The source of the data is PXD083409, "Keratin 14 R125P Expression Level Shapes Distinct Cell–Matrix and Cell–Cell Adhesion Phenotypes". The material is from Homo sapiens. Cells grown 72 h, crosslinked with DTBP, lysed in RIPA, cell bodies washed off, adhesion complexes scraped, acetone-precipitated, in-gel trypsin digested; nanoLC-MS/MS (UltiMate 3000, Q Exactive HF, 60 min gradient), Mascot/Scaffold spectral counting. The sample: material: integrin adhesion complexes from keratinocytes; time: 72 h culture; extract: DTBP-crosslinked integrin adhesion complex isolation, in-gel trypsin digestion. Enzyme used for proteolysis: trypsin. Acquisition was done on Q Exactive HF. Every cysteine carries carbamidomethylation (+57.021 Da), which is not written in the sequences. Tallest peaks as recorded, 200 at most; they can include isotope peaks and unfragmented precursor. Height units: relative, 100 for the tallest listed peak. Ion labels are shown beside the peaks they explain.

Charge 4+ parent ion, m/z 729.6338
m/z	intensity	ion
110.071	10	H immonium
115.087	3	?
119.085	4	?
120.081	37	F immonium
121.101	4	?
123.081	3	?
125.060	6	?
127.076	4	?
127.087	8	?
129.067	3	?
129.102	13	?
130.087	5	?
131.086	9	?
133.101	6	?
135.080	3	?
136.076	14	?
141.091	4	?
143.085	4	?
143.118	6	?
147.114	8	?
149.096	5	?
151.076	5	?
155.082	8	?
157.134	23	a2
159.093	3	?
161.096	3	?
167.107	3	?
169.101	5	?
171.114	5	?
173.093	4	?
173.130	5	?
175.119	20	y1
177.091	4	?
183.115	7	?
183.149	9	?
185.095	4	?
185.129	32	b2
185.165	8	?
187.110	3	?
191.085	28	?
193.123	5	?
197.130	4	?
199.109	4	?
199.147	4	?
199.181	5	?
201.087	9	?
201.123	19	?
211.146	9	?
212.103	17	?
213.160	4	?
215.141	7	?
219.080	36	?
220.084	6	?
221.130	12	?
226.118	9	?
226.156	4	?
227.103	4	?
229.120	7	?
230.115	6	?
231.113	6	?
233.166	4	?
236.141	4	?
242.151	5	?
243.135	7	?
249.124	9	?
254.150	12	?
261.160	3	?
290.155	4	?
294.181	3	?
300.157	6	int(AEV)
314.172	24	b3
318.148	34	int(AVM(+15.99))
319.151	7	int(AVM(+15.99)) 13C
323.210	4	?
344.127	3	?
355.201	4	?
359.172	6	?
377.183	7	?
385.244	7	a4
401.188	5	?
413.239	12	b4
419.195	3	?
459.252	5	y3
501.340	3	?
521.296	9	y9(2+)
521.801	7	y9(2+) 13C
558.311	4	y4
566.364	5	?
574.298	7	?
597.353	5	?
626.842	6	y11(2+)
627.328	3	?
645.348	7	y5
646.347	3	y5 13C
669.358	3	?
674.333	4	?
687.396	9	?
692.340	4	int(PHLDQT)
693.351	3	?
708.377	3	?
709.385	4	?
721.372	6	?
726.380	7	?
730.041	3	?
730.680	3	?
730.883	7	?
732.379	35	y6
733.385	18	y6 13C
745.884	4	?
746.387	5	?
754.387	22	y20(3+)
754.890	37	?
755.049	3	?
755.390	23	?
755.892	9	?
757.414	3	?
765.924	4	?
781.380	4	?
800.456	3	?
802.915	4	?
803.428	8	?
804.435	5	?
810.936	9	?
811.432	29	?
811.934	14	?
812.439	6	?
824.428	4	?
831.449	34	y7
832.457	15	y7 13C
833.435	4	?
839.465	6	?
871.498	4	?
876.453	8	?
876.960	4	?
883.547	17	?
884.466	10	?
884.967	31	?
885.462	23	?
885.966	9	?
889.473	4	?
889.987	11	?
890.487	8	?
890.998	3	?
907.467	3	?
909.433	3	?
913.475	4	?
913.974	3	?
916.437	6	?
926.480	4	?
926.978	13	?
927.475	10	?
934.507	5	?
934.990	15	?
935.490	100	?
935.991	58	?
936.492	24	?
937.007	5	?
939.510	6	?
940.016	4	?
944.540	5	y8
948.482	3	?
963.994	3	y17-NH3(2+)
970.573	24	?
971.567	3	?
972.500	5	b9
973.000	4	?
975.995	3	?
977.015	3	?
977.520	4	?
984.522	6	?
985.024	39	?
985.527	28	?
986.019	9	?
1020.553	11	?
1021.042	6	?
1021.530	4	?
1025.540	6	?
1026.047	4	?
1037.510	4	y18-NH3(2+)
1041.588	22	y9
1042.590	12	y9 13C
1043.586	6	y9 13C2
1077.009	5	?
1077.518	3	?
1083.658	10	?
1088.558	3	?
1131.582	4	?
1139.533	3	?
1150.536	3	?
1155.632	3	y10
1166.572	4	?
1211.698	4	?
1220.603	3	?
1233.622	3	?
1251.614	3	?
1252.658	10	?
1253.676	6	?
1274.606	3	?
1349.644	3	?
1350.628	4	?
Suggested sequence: LAEVLEAVM(+15.99)PHLDQTPNPLVSSVFHR, probability 0.99
Modified residues: oxidation on M9; Theoretical neutral mass: 2914.5011 Da; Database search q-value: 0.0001; Protein match: Ubiquitin conjugation factor E4 A (UBE4A, Q14139); Species: Homo sapiens; Neutral mass: 2914.506 Da